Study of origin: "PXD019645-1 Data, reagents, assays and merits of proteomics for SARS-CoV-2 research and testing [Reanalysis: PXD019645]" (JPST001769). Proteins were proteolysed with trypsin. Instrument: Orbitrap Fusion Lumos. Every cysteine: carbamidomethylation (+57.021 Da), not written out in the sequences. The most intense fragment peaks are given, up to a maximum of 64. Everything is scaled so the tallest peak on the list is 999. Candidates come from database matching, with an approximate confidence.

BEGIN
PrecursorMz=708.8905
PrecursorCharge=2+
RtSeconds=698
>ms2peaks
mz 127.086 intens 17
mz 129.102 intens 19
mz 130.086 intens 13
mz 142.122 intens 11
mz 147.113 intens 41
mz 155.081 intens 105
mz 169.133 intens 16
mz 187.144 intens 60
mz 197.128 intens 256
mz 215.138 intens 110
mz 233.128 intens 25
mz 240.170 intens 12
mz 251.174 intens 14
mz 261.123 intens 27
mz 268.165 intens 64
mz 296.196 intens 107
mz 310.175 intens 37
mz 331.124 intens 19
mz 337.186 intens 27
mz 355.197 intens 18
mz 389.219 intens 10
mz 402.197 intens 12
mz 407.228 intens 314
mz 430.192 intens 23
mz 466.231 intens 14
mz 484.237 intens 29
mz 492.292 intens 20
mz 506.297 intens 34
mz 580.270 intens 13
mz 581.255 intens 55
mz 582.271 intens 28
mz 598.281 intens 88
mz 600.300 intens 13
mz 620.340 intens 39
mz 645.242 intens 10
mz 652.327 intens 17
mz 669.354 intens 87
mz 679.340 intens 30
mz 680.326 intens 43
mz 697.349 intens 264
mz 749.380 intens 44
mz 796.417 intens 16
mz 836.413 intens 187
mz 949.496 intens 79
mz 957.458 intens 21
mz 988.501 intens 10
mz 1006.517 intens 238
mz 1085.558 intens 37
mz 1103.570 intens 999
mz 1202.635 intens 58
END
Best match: LTVPGLSENVPYK (confidence 99%)
Elemental formula: C65H105N15O20; Precursor mass error: +0.3 ppm; Order not fixed by the main ion series: L1-T2
Marked peaks: int PG-CO 127.086; y1-H2O 129.102; y1-NH3 130.086; y1 147.113; int PG 155.081; a2 187.144; b2-H2O 197.128; b2 215.138; int PY-CO 233.128; int PY 261.123; int PGL 268.165; b3-H2O 296.196; y2 310.175; int SEN 331.124; int TVPG 355.197; y3-H2O 389.219; y3 407.228; int SENV 430.192; int PGLSE 484.237; y4 506.297; int PGLSEN 598.281; y5 620.340; y6 749.380; y7 836.413; y8 949.496; y9-H2O 988.501; y9 1006.517; y10-H2O 1085.558; y10 1103.570; y11 1202.635